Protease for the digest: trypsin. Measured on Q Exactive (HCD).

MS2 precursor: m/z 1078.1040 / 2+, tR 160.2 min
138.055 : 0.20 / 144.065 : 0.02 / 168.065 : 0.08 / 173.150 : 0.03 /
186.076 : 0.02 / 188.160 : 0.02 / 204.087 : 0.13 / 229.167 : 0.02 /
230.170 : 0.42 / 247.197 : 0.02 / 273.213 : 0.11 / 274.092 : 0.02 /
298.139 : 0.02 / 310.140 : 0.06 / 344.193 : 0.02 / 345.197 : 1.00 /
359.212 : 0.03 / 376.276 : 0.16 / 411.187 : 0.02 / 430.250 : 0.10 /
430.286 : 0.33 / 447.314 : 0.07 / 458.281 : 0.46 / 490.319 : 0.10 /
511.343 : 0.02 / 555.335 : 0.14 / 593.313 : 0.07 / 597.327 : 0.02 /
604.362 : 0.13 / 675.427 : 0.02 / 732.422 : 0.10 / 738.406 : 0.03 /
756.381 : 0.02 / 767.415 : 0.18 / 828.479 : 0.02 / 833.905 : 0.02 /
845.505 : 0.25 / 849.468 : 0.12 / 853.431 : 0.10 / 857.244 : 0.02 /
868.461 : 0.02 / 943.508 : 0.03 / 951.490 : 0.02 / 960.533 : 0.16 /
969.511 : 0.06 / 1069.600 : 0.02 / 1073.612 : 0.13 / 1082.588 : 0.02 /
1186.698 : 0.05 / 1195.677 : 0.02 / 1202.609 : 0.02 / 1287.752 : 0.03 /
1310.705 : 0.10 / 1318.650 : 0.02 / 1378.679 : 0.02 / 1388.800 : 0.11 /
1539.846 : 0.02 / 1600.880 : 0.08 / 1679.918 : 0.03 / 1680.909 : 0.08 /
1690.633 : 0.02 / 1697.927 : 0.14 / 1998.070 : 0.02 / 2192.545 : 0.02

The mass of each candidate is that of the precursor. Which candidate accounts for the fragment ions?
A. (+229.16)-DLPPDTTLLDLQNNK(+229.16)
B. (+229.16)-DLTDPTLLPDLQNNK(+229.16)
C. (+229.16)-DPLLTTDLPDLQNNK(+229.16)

Chosen: A ((+229.16)-DLPPDTTLLDLQNNK(+229.16)).

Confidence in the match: 0.99
Explained peaks:
y(1) 376.276
y(2) 490.319
y(3) 604.362
y(4) 732.422
y(5) 845.505
y(6) 960.533
y(7) 1073.612
y(8) 1186.698
y(9) 1287.752
y(10) 1388.800
y(12) 1600.880
y(13) 1697.927
y(13)^2+ 849.468
b(1) 345.197
b(2) 458.281
b(3) 555.335
b(5) 767.415
b(6) 868.461
b(7) 969.511
b(8) 1082.588
b(9) 1195.677
b(10) 1310.705
y(5)-NH3 828.479
y(6)-NH3 943.508
y(13)-H2O 1679.918
y(13)-NH3 1680.909
a(2) 430.286
precursor-NH3^2+ 1069.600
int PPD 310.140
int PPDT 411.187
cleaved tag 230.170